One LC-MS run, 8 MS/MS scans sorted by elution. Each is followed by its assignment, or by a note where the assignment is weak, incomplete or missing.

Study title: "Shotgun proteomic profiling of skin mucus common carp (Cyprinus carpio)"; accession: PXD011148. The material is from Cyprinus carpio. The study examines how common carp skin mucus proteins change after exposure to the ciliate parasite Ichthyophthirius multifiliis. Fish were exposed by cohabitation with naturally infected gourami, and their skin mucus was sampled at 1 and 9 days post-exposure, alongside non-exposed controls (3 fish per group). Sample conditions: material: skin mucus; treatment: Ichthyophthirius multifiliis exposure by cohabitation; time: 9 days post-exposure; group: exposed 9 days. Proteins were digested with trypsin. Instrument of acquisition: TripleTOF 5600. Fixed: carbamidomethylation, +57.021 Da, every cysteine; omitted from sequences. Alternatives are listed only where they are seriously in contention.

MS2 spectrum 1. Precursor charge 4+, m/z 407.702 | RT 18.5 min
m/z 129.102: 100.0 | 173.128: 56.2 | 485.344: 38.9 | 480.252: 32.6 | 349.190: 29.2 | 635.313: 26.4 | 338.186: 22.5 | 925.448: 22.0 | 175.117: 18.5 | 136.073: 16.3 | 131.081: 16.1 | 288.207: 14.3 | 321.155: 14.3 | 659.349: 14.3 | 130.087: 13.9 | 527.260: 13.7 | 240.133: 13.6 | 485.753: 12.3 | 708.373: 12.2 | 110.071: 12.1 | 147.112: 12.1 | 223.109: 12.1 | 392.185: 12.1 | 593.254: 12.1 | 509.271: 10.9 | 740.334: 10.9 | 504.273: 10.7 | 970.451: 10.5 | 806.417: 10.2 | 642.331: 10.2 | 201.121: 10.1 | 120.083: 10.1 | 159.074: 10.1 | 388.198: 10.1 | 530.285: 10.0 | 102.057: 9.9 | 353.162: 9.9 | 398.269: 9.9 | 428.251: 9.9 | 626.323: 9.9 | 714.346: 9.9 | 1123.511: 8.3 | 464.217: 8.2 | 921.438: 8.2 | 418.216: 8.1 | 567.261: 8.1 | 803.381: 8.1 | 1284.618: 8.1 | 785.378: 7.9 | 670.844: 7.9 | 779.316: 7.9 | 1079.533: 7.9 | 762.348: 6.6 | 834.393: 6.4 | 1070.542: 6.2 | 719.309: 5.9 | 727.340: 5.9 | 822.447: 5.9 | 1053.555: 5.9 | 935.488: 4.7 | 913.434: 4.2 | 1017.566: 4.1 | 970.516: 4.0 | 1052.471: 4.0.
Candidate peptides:
  SLSASEKGKFEDMAK [90%]
Marked peaks: 147.112 (y1 +K), 349.190 (y3 +MA), 464.217 (y4 +D), 593.254 (y5 +E), 740.334 (y6 +F), 925.448 (y8 +GK), 1053.555 (y9 +K), 635.313 (y11²⁺ +SE), 714.346 (y13²⁺ +SA), 201.121 (b2 +SL), 129.102 (y1-H2O), 130.087 (y1-NH3), 509.271 (b10-H2O²⁺), 173.128 (a2), 120.083 (imm F)

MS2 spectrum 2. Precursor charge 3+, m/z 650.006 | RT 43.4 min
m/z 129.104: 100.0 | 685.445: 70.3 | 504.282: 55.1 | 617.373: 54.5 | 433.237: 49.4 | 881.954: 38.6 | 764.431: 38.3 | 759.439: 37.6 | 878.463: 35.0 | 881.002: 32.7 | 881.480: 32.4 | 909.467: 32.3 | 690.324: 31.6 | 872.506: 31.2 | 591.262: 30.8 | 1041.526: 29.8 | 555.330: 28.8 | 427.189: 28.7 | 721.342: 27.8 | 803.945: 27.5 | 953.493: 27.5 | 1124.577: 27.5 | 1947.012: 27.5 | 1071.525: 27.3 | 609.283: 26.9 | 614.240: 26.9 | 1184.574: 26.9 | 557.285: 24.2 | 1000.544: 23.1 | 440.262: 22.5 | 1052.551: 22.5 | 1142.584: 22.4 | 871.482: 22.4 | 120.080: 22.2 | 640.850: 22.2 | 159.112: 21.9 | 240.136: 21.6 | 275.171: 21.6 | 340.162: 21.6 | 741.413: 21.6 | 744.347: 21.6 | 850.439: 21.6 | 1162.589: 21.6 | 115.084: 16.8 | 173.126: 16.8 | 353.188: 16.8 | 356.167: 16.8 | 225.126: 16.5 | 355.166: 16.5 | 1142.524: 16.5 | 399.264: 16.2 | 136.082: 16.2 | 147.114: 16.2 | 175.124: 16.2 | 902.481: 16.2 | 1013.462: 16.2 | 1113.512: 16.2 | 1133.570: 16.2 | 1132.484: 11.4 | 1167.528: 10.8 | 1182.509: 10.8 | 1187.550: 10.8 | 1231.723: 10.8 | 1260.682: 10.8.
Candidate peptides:
  AKEVNHEVYNFLASAGAK [90%]
Marked peaks: 147.114 (y1 +K), 275.171 (y3 +GA), 433.237 (y5 +SA), 504.282 (y6 +A), 617.373 (y7 +L), 764.431 (y8 +F), 878.463 (y9 +N), 1041.526 (y10 +Y), 1184.574 (b10), 129.104 (y1-H2O), 1167.528 (b10-NH3), 120.080 (imm F)

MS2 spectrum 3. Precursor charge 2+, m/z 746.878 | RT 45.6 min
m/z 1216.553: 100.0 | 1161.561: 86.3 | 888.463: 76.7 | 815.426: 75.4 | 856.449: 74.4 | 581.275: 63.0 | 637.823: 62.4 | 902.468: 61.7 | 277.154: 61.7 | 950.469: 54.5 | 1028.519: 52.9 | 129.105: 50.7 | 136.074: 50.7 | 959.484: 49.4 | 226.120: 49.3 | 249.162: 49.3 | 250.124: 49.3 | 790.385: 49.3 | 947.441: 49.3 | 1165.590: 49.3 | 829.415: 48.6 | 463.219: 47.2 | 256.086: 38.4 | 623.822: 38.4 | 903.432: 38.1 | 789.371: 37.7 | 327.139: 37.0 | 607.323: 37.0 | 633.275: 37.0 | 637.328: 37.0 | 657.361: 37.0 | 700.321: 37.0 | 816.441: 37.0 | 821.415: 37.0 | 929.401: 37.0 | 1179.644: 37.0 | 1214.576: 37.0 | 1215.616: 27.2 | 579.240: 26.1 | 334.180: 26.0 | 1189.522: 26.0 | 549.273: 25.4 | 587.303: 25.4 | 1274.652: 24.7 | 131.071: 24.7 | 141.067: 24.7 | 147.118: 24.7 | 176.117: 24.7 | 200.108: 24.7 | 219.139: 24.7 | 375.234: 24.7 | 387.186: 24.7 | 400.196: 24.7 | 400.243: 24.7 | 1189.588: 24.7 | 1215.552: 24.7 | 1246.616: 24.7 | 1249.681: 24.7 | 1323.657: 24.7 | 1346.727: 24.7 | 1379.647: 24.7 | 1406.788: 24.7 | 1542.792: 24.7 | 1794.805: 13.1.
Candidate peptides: none found

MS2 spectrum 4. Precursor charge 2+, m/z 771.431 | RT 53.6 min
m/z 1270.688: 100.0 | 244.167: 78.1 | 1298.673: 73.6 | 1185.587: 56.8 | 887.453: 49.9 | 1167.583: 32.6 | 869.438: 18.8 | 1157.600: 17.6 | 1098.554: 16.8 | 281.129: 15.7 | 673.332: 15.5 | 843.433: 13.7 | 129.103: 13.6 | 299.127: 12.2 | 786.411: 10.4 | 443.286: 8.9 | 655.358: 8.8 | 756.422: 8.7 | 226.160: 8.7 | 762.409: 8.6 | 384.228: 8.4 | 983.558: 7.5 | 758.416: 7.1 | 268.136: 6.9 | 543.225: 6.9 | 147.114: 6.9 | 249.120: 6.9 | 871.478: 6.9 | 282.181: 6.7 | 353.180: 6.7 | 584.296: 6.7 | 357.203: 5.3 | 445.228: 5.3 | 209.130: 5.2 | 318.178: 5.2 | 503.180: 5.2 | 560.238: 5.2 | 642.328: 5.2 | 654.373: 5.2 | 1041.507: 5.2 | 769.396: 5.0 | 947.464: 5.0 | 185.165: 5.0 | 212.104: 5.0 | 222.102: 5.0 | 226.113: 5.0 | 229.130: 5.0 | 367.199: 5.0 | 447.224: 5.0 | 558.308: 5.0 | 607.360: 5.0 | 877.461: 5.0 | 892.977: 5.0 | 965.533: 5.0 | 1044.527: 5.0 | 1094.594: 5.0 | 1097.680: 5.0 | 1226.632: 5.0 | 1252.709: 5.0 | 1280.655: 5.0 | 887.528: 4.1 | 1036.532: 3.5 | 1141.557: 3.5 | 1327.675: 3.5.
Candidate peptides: unidentified

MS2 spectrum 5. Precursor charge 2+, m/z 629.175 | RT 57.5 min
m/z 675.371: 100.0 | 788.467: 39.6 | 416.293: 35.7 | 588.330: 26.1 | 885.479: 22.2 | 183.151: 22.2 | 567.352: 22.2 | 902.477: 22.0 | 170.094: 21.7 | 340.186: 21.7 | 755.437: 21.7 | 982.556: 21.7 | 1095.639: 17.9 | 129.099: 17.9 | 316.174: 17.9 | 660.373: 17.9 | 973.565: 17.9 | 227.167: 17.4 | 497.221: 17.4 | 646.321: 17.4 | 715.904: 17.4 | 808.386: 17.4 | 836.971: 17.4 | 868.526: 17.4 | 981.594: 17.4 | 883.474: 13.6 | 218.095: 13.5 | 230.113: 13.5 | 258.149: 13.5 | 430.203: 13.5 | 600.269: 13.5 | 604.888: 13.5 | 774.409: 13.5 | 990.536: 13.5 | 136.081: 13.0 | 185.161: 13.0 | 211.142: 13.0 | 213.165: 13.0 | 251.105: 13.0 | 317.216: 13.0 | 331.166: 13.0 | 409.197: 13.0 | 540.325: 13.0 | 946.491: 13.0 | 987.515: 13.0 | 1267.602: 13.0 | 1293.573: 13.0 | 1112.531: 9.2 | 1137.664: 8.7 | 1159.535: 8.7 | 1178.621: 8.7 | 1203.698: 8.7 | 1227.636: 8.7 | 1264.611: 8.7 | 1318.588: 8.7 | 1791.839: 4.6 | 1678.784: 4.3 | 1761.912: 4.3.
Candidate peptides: not identified

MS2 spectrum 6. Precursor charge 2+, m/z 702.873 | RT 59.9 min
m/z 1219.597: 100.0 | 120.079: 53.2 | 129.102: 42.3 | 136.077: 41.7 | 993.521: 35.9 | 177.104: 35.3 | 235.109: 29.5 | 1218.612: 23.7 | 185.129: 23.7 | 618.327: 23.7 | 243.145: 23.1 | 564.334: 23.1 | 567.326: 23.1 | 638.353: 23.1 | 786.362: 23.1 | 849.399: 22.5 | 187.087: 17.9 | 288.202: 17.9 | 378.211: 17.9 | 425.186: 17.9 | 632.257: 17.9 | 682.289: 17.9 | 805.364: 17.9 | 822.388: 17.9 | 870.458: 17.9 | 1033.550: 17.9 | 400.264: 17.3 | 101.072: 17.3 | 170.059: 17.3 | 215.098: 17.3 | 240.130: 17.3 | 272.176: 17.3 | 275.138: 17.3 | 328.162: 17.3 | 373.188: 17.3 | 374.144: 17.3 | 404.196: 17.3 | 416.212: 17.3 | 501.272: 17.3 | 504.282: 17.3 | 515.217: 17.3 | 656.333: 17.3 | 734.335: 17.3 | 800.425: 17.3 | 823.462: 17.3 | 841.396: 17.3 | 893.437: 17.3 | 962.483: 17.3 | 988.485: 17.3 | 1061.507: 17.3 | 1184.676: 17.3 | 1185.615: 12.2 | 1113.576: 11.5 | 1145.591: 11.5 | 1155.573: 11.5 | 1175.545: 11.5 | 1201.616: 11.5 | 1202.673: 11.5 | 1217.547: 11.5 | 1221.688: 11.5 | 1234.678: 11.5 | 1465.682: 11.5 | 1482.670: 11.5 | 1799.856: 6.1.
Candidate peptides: no peptide assigned

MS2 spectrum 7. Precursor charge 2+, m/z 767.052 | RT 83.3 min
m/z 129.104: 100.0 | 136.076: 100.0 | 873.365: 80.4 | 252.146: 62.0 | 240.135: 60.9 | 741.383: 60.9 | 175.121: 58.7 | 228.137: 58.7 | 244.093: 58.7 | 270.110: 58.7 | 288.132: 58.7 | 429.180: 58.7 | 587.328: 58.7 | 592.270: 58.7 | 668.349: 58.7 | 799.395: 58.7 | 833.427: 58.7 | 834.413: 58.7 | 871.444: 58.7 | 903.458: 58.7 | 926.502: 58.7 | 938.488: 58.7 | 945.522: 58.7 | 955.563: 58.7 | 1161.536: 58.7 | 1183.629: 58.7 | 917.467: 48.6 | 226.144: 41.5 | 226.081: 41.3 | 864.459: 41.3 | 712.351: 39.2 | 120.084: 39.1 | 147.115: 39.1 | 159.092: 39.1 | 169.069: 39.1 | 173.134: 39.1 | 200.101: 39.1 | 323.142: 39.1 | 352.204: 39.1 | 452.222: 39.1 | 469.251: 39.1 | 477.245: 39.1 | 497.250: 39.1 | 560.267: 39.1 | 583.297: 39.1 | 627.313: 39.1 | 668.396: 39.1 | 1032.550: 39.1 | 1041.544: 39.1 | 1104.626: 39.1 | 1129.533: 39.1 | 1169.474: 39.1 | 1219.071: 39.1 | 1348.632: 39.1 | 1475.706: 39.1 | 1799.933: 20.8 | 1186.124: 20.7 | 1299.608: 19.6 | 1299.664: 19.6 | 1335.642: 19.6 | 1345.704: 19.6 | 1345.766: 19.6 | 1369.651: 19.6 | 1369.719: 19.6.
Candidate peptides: not identified

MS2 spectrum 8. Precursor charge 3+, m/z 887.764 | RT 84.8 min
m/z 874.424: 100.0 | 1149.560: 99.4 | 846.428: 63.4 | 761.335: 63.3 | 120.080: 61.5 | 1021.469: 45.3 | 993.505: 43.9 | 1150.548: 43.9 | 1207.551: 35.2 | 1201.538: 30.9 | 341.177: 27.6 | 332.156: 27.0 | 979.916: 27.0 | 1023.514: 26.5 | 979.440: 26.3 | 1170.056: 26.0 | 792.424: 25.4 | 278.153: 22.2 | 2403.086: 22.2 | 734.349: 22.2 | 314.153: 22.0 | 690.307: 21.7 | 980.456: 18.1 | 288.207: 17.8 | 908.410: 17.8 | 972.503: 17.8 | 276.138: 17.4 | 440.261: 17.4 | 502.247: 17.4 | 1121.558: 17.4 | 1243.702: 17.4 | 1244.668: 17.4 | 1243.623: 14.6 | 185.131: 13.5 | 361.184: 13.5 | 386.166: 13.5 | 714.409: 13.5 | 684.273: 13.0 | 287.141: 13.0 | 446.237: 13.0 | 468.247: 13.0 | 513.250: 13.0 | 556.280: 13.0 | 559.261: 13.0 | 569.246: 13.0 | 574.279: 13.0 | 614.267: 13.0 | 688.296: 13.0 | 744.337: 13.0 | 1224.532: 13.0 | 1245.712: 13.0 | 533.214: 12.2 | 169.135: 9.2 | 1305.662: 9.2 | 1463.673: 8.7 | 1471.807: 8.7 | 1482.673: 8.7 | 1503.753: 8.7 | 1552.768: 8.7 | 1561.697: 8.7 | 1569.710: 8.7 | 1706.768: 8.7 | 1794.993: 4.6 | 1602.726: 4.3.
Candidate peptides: no reliable match